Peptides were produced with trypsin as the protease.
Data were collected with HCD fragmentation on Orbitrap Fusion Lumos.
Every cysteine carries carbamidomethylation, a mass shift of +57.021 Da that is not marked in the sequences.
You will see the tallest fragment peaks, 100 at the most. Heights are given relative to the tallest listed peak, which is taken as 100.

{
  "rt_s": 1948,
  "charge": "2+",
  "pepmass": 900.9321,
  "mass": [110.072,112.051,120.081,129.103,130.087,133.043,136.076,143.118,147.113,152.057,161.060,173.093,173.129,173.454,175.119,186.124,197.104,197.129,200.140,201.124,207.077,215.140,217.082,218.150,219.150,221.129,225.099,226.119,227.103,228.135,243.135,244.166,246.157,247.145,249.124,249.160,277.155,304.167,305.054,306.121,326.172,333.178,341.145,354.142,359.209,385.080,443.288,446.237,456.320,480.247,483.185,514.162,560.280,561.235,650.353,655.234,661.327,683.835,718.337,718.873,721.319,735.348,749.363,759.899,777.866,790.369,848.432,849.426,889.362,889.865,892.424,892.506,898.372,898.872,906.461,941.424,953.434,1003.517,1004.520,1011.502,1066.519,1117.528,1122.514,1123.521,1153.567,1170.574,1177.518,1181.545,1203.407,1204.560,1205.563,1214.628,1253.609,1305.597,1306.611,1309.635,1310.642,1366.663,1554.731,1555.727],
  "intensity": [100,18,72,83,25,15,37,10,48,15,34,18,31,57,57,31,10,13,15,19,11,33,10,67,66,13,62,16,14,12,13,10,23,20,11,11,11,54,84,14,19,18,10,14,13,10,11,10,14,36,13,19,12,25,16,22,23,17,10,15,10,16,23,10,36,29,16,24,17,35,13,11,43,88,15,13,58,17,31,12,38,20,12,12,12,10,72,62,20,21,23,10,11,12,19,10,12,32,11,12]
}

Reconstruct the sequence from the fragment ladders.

The precursor at m/z 900.9321, charge 2+, has a neutral mass of 1799.850 Da.

y ions in order from the C-terminus, measured from water plus a proton (19.018):
y1 175.119: +156.101 = R
y2 246.157: +71.038 = A
y4 446.237: +200.080 = tentatively A + E, order unknown
y5 560.280: +114.043 = N
y6 661.327: +101.047 = T
y7 790.369: +129.042 = E
y8 953.434: +163.065 = Y
y9 1066.519: +113.085 = L/I
y10 1181.545: +115.026 = D
y11 1309.635: +128.090 = K
y12 1366.663: +57.028 = G
y14 1554.731: +188.068 = tentatively G + M, or S + T, order unknown
Last y ion to whole peptide (MH+): 246.13 = tentatively F + V, order unknown

The b-ion series, read from the N-terminus, with a start of 1.007 (one proton):
b2 247.145: +246.138 = tentatively F + V, order unknown
b3 304.167: +57.022 = G
b? 735.348: +431.181 = a gap that this step does not resolve
b? 848.432: +113.084 = L/I
b? 1011.502: +163.070 = Y
b? 1555.727: +544.225 = a gap that this step does not resolve
What is left from the last b ion to MH+ less water: 227.12 = tentatively A + R, or L/I + N, or Q + V, order unknown

The complement of y 1366.663 lies 131.03 from b 304.167: M

Together the steps give (246.138 Da)GMGKDLYETN(200.080 Da)AR, with each open stretch written as its mass. L is written for L/I.

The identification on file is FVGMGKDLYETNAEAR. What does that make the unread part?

- FV: calculated 246.137, observed 246.138
- AE: calculated 200.080, observed 200.080
Total: 1799.851 Da calculated, 1799.850 Da from the precursor.

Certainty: 0.99
Labelled peaks: 120.081 F immonium; 136.076 Y immonium; 175.119 y1; 219.150 a2; 246.157 y2; 247.145 b2; 304.167 b3; 446.237 y4; 560.280 y5; 661.327 y6; 683.835 y12 2+; 735.348 b7; 777.866 y14 2+; 790.369 y7; 848.432 b8; 892.424 prec-NH3 2+; 953.434 y8; 1011.502 b9; 1066.519 y9; 1123.521 b10-NH3; 1181.545 y10; 1309.635 y11; 1310.642 y11 iso1; 1366.663 y12; 1554.731 y14; 1555.727 b14